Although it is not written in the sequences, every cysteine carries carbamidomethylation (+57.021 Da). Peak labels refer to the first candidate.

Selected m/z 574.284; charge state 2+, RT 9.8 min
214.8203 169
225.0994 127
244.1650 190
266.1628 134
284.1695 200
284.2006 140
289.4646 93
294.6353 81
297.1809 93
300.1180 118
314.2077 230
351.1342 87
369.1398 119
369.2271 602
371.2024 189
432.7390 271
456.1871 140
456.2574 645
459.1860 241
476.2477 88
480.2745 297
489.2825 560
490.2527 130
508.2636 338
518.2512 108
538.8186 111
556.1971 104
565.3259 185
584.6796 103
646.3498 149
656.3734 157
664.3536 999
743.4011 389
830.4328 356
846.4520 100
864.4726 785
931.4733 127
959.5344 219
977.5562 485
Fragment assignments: 300.1180 is b3-H2O, 369.2271 is y3, 456.2574 is y4, 656.3734 is y5, 743.4011 is y6, 830.4328 is y7, 931.4733 is y8
Best match: ESTSSK[Lactyl]SPPR 90%
Mods: lactylation on K6 | Elemental formula: C46H78N14O20 | Theoretical neutral mass: 1146.5517 Da | Matched intensity: 25% | From protein: General transcription factor II-I (GTF2I, P78347) | Protein's organism: Homo sapiens | Neutral mass: 1146.553 Da

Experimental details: The biological material was derived from Homo sapiens. Sample conditions: strain: HepG2; material: cells; health: hepatoblastoma; genotype: wild type; extract: lysine lactylation peptide enrichment (pan anti-Kla). Digestion was done with trypsin. Fragmentation was carried out by HCD, with Q Exactive HF as the instrument.